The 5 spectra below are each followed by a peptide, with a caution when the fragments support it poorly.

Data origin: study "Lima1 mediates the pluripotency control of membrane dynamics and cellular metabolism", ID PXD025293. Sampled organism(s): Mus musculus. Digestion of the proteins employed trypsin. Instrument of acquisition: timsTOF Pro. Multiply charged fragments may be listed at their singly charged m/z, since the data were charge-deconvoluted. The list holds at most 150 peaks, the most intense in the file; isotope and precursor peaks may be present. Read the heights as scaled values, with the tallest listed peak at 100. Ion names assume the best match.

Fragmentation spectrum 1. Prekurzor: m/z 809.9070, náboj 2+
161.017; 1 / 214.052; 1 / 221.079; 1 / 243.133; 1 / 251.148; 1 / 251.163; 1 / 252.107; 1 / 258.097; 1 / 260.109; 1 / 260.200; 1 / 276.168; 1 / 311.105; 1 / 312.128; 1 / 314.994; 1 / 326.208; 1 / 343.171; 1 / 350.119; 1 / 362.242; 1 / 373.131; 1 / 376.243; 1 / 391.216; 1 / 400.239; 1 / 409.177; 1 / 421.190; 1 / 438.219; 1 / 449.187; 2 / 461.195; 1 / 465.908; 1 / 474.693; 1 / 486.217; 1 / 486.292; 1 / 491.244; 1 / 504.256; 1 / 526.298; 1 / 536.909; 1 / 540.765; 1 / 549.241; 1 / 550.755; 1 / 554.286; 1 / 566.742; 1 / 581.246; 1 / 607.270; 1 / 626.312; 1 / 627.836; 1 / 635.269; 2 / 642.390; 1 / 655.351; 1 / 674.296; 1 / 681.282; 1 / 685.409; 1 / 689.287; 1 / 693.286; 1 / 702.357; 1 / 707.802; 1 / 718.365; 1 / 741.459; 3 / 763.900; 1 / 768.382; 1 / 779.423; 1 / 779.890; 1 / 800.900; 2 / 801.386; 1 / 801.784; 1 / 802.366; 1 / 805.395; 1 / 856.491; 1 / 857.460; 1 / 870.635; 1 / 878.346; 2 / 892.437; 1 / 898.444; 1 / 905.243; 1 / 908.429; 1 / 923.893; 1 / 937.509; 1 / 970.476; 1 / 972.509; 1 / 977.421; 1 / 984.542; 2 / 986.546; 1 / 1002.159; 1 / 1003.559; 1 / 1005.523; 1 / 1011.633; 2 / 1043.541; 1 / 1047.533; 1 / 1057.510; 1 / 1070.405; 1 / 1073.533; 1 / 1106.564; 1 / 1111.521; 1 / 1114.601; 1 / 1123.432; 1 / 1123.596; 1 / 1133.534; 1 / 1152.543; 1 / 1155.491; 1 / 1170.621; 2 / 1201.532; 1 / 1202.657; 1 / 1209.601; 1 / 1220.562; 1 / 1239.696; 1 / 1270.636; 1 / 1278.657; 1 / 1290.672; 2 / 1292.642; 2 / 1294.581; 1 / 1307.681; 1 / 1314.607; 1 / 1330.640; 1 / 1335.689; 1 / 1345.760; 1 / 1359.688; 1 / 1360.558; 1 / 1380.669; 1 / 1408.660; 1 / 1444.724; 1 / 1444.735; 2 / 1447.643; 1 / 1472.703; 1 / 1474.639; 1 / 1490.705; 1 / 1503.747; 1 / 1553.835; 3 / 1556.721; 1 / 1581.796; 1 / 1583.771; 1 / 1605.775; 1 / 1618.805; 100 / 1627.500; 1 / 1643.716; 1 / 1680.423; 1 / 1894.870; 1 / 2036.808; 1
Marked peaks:
  312.128 b3
  421.190 a4
  449.187 b4
  486.292 y4
  607.270 b11-NH3 2+
  635.269 b5
  642.390 y5
  741.459 y6
  800.900 p-H2O 2+
  801.386 p-NH3 2+
  856.491 y7
  878.346 b8
  977.421 b9
  984.542 y9
  1170.621 y10
  1307.681 y11
  1444.735 y12
  1472.703 b13
  1618.805 p
Rank 1: SSHHWGADVRPELK
Certainty: fairly high
Bond coverage: 9 of 13
Order taken from the database: G6-A7, P11-L13

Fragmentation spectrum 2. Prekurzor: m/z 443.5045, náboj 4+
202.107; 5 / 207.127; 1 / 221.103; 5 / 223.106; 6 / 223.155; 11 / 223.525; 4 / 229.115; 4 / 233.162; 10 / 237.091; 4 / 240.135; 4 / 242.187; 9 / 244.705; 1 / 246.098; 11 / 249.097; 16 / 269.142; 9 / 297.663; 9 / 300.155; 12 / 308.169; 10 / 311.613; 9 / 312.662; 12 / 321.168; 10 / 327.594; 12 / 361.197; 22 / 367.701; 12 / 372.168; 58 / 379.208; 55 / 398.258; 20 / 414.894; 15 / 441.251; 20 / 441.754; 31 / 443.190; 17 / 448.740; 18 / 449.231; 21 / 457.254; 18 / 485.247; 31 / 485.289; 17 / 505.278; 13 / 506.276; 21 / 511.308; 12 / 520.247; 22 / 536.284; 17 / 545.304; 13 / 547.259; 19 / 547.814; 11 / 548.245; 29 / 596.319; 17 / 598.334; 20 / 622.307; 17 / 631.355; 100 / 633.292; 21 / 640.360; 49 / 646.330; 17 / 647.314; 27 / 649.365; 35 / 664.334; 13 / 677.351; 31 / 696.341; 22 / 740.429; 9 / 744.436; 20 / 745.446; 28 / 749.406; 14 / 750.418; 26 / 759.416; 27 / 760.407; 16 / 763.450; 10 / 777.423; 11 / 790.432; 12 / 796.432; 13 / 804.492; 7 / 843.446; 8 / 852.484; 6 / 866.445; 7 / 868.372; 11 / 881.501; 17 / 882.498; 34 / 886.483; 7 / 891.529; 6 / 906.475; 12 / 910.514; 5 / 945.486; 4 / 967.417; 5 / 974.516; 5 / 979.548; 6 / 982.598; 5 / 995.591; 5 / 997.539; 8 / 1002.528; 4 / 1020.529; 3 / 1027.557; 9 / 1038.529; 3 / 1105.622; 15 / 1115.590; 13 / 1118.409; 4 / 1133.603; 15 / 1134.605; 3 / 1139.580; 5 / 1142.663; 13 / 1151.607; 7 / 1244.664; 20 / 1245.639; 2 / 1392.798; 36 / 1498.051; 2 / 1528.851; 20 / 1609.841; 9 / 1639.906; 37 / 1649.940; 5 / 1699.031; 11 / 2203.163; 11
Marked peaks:
  242.187 y2-H2O
  300.155 int LGE
  308.169 int HLG
  361.197 b3-H2O
  372.168 int FSH
  379.208 b3
  441.251 y7 2+
  485.247 int HIFS
  505.278 b9-H2O 2+
  631.355 y5
  640.360 y11 2+
  744.436 y6
  759.416 b7-H2O
  777.423 b7
  881.501 y7
  1027.557 b9
  1392.798 y12
  1639.906 y14-H2O
Rank 1: LQHLGEVIHIFSHIK
Certainty: fairly high
Bond coverage: 6 of 14
Order taken from the database: L1-H3, G5-V7, F11-K15

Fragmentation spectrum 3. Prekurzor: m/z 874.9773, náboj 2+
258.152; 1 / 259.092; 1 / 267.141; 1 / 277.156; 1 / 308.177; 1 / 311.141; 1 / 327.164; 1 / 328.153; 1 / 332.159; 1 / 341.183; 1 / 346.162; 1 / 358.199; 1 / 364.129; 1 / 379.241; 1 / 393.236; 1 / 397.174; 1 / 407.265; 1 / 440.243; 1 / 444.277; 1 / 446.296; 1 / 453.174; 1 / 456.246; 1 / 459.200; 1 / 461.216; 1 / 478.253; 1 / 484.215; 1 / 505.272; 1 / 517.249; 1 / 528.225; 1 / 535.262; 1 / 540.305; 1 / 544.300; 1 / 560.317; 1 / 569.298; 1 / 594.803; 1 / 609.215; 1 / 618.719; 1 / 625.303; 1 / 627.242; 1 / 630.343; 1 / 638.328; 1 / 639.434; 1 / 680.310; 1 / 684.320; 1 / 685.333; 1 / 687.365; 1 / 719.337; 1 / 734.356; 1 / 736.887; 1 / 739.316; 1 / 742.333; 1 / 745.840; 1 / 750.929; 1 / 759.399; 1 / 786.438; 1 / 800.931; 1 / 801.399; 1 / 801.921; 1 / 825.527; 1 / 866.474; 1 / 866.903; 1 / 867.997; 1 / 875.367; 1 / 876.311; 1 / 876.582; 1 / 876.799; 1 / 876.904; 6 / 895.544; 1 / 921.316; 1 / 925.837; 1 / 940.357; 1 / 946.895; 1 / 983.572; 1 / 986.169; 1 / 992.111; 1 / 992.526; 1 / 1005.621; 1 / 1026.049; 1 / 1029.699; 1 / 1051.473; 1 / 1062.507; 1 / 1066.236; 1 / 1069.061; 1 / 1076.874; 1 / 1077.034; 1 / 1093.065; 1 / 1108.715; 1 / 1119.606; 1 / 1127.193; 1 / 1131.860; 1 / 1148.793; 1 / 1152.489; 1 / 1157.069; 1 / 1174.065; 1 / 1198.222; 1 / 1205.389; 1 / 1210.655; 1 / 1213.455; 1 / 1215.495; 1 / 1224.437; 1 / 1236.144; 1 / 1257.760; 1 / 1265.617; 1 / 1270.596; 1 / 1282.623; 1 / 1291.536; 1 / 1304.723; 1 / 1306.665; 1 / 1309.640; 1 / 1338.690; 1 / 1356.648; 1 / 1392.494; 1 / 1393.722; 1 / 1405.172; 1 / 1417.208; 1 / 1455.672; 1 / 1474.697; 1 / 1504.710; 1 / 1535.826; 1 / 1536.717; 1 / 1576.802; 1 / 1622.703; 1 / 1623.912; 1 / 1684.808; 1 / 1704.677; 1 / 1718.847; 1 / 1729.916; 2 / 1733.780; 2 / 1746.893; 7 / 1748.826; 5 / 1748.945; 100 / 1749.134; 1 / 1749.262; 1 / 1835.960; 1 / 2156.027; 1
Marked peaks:
  393.236 b3
  444.277 y4
  540.305 b4
  560.317 b9 2+
  630.343 y6
  687.365 b5
  786.438 b6
  801.921 b14 2+
  866.474 p-NH3 2+
  1119.606 b9
  1338.690 y12-H2O
  1748.945 p
Rank 1: HRVFFVYIGGESPLK
Certainty: low

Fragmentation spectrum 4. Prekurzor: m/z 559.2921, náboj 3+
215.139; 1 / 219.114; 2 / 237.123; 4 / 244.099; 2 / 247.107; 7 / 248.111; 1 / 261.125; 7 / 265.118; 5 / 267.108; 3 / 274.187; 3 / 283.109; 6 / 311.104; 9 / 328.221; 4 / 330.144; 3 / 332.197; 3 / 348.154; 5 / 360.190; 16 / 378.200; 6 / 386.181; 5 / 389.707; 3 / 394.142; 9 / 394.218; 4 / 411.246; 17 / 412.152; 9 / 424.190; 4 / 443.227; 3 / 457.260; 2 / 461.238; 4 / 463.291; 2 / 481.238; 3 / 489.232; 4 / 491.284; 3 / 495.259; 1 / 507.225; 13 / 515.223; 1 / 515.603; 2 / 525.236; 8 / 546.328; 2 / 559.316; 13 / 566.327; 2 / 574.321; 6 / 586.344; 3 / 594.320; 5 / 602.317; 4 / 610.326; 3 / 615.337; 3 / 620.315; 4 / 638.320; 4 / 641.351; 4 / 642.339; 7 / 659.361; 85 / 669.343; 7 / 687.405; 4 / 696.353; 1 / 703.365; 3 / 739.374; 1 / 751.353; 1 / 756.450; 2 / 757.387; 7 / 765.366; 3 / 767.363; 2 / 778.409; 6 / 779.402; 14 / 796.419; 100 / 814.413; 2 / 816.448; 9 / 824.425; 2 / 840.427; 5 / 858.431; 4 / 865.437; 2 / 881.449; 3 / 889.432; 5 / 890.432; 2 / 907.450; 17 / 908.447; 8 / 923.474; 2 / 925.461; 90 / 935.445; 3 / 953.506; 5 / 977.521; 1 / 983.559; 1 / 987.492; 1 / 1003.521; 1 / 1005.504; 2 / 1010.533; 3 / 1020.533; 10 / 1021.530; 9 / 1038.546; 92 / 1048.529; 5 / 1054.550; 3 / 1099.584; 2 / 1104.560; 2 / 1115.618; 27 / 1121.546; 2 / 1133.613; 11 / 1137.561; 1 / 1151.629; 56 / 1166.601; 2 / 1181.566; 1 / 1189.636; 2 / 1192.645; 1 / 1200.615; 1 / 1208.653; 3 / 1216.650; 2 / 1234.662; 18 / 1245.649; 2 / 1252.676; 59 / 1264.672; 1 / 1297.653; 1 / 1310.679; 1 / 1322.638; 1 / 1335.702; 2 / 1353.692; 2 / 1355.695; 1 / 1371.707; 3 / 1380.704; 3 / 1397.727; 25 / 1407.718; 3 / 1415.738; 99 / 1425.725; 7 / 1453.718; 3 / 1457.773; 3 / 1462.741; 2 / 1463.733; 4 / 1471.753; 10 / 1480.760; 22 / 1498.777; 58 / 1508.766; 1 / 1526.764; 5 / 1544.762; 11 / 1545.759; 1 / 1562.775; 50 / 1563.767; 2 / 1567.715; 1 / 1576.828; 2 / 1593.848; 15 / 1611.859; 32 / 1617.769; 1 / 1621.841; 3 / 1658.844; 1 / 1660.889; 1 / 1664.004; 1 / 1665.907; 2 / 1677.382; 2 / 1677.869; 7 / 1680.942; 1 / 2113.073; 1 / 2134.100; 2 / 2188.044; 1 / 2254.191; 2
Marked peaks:
  215.139 int TI
  237.123 int YT-CO
  247.107 int YT-H2O
  248.111 int YT-H2O M+1
  261.125 b2
  265.118 int YT
  267.108 int EH
  274.187 y2
  283.109 int M(ox)Y-CO
  311.104 int M(ox)Y
  328.221 int TIL
  360.190 b3-CH4SO
  378.200 int YTI
  386.181 int HTF
  389.707 y6-H2O 2+
  394.142 int M(ox)YT-H2O
  394.218 y3-NH3
  411.246 y3
  412.152 int M(ox)YT
  424.190 b3
  461.238 b4-CH4SO
  481.238 int LEHT
  491.284 int YTIL
  507.225 b4-H2O
  515.223 int EHTF
  525.236 b4
  574.321 b5-CH4SO
  610.326 a5
  620.315 b5-H2O
  638.320 b5
  641.351 y5-H2O
  642.339 y5-NH3
  659.361 y5
  687.405 b6-CH4SO
  778.409 y6-H2O
  796.419 y6
  816.448 b7-CH4SO
  907.450 y7-H2O
  908.447 y7-H2O M+1
  925.461 y7
  953.506 b8-CH4SO
  1020.533 y8-H2O
  1021.530 y8-H2O M+1
  1038.546 y8
  1054.550 b9-CH4SO
  1133.613 y9-H2O
  1151.629 y9
  1234.662 y10-H2O
  1252.676 y10
  1397.727 y11-H2O
  1415.738 y11
  1498.777 y12-CH4SO
  1544.762 y12-H2O
  1545.759 y12-H2O M+1
  1562.775 y12
  1563.767 y12 M+1
Rank 1: IM(ox)YTILEHTFHVR
Certainty: high
Bond coverage: 10 of 12
Order taken from the database: T9-F10, V12-R13

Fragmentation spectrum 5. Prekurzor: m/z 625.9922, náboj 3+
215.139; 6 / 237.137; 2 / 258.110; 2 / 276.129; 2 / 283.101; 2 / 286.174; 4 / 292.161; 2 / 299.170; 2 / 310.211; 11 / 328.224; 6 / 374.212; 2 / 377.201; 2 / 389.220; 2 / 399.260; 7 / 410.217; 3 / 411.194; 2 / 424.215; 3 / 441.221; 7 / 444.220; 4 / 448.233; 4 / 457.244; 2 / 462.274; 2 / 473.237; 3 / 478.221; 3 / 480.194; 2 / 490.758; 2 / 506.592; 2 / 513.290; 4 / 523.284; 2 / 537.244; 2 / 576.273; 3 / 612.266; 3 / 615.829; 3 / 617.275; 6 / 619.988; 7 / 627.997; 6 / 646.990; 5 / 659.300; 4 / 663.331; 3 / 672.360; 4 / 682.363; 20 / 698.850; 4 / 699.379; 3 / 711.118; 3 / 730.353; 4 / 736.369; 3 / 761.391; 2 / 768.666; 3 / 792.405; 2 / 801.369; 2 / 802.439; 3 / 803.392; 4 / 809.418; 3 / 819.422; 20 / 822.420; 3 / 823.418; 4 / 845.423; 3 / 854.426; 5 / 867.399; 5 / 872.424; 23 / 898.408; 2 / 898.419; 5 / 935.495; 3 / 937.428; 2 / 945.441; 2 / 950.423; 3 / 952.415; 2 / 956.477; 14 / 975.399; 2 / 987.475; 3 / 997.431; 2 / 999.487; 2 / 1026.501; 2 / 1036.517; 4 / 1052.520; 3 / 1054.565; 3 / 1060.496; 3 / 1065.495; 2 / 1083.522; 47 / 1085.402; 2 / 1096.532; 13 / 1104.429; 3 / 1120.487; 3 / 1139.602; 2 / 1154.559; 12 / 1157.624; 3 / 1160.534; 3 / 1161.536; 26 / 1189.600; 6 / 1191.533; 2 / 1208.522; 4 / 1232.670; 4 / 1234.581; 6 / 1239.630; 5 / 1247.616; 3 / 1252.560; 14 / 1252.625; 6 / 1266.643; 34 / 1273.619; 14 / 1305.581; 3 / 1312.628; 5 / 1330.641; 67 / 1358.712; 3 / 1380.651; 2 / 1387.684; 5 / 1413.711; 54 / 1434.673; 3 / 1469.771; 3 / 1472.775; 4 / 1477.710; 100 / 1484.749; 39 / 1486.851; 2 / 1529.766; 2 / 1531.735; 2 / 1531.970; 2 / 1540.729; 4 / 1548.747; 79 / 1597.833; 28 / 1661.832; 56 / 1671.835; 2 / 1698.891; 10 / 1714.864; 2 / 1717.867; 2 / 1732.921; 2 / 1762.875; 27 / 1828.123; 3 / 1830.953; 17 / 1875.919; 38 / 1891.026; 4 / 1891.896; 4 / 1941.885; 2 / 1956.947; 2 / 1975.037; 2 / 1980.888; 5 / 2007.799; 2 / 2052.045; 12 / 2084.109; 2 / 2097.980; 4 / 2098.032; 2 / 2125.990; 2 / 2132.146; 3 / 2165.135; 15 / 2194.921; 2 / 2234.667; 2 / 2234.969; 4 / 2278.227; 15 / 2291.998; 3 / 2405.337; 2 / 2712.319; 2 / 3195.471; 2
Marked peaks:
  215.139 b2
  286.174 int TLA
  310.211 b3-H2O
  328.224 b3
  389.220 int LAFG
  399.260 b4
  410.217 y7 2+
  441.221 y3
  619.988 p-H2O 3+
  682.363 y6
  730.353 y13-H2O 2+
  819.422 y7
  822.420 y15-H2O 2+
  956.477 y8
  1096.532 y10-CH4SO
  1160.534 y10
  1266.643 y12-CH4SO
  1273.619 y11
  1312.628 y12-H2O
  1330.641 y12
  1413.711 y13-CH4SO
  1477.710 y13
  1484.749 y14-CH4SO
  1531.735 y14-NH3
  1548.747 y14
  1597.833 y15-CH4SO
  1661.832 y15
  1698.891 y16-CH4SO
  1762.875 y16
Rank 1: LTLAFGIGM(ox)HHAGLHER
Certainty: high
Bond coverage: 11 of 16
Order taken from the database: G8-M9, A12-L14, H15-R17